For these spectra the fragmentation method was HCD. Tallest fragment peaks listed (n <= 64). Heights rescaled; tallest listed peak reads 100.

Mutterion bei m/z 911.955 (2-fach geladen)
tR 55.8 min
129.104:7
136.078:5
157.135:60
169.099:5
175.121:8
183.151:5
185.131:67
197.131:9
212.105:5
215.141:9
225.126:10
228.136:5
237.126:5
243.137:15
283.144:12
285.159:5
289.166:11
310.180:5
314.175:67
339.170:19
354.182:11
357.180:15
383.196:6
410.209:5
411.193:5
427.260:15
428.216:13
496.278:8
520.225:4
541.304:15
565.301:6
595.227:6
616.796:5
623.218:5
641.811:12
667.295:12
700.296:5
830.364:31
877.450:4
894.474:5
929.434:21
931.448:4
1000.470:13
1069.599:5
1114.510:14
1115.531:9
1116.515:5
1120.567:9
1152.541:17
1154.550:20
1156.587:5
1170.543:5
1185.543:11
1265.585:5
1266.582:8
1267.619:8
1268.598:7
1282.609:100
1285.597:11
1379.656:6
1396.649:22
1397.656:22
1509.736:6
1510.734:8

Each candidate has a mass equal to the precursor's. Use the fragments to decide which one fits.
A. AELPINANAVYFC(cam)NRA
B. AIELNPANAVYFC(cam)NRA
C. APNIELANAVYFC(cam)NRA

The answer is B. The counts of b and y ions that match are 11 for A, 17 for B and 11 for C.

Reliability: 99%
Peak assignments: 520.225 (y4), 667.295 (y5 +F), 830.364 (y6 +Y), 929.434 (y7 +V), 1000.470 (y8 +A), 1114.510 (y9 +N), 1185.543 (y10 +A), 1282.609 (y11 +P), 641.811 (y11²⁺), 1396.649 (y12 +N), 1509.736 (y13 +L), 185.131 (b2 +AI), 314.175 (b3 +E), 427.260 (b4 +L), 541.304 (b5 +N), 894.474 (b9), 1156.587 (b11 +VY), 1265.585 (y11-NH3), 877.450 (b9-NH3), 157.135 (a2), 169.099 (int(PA)), 212.105 (int(NP)), 215.141 (int(IE-CO)), 225.126 (int(IE-H2O)), 228.136 (int(LN)), 243.137 (int(IE)), 283.144 (int(NPA)), 285.159 (int(NAV)), 339.170 (int(ELN-H2O)), 354.182 (int(PANA)), 357.180 (int(ELN)), 410.209 (int(VYF)), 136.078 (immonium Y), 1397.656 (y12 M+1), 1510.734 (y13 M+1)